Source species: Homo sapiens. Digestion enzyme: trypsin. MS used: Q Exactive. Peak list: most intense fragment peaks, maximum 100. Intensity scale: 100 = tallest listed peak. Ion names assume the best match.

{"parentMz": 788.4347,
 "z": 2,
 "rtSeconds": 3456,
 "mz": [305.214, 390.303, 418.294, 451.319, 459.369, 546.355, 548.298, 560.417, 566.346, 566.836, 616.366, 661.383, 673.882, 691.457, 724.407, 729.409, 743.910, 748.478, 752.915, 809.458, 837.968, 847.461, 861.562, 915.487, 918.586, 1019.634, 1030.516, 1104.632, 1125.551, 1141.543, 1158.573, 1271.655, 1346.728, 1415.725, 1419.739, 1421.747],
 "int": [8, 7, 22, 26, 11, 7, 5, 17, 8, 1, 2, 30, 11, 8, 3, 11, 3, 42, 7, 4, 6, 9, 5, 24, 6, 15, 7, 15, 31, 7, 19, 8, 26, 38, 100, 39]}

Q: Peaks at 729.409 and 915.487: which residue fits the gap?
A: Gap: 186.078 | Match: tryptophan (W) | Residue mass: 186.079

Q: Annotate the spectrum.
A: 451.319 is y_1, 566.346 is y_2, 729.409 is y_3, 915.487 is y_4, 1030.516 is y_5, 1158.573 is y_6, 418.294 is b_1, 546.355 is b_2, 661.383 is b_3, 847.461 is b_4, 1125.551 is b_6, 1141.543 is y_6-17, 390.303 is a_1, 305.214 is cleaved tag

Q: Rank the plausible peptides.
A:
  [TMTpro]-IQDWYDK[TMTpro]: 0.99

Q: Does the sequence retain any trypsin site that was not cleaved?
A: There are none.

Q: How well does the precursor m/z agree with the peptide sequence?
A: The calculated m/z is 788.4368, so the error is -2.6 ppm.